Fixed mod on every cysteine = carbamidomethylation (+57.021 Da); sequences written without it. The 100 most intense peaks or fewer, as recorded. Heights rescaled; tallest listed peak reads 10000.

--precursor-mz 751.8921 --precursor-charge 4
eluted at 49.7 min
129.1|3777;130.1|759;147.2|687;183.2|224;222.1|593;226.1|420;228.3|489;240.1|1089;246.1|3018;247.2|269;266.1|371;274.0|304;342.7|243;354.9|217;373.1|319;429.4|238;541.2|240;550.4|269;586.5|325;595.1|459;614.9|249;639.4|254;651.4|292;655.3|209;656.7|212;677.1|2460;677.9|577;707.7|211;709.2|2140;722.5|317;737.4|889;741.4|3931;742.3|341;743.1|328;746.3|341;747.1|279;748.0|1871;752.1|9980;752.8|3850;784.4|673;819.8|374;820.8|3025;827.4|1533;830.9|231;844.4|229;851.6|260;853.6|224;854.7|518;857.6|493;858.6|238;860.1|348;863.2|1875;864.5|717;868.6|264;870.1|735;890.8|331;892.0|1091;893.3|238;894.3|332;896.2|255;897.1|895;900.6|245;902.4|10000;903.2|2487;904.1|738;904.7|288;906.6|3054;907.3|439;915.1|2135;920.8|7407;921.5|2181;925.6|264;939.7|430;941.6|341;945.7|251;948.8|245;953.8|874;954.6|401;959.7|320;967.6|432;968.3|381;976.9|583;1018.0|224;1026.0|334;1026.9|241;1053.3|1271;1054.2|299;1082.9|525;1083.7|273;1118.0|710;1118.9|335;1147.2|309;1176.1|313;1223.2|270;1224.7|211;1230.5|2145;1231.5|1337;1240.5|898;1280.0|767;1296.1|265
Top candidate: unknown
Measured neutral mass: 3003.539 Da

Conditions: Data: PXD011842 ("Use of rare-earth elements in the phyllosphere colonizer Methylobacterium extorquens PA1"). Organism(s): Methylorubrum extorquens PA1. Conditions of this sample: strain: PA1; material: bacterial cells; setting: in planta (Arabidopsis thaliana phyllosphere). Proteins were subjected to digestion with trypsin. The fragmentation method was HCD, and the measurements were made on Orbitrap Fusion. The fragment scans are low resolution (about ±0.5 m/z).